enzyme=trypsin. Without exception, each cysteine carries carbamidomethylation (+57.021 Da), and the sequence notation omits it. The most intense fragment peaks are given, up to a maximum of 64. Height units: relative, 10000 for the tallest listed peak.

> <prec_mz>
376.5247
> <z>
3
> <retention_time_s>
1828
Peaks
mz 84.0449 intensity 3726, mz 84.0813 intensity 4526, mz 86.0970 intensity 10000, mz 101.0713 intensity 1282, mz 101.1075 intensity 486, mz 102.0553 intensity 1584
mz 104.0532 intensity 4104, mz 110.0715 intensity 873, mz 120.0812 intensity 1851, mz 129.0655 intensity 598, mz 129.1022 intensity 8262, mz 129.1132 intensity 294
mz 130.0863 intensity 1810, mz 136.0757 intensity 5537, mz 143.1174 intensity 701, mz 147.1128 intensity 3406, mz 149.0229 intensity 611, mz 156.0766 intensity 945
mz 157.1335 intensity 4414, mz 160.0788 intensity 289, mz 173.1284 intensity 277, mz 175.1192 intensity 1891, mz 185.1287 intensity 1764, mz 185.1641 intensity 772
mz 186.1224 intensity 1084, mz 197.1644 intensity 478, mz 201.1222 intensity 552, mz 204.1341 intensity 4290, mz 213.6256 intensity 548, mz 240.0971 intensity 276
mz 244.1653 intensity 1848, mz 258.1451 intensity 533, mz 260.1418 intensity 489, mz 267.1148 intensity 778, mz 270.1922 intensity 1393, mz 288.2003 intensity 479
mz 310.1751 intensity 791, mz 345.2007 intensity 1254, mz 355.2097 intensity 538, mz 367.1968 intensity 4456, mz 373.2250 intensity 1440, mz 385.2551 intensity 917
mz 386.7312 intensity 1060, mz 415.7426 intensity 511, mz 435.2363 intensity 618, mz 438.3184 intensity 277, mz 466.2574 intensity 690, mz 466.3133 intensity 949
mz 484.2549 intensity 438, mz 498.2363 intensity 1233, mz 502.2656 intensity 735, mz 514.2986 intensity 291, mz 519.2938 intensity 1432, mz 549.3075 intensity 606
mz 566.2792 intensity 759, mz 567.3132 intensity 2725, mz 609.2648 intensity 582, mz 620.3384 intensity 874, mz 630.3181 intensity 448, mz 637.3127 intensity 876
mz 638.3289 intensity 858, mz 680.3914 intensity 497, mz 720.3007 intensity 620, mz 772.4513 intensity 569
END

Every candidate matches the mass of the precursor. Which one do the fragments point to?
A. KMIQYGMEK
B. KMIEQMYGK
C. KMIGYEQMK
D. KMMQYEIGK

B, which is KMIEQMYGK.

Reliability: very high
Ions assigned:
147.1128,y1 +K
204.1341,y2 +G
367.1968,y3 +Y
498.2363,y4 +M
260.1418,b2 +KM
373.2250,b3 +I
502.2656,b4 +E
630.3181,b5 +Q
129.1022,y1-H2O
130.0863,y1-NH3
186.1224,y2-H2O
609.2648,y5-NH3
355.2097,b3-H2O
484.2549,b4-H2O
101.1075,a1
84.0449,imm. E-H2O
84.0813,imm. K-NH3
86.0970,imm. L/I
101.0713,imm. Q
102.0553,imm. E
104.0532,imm. M
136.0757,imm. Y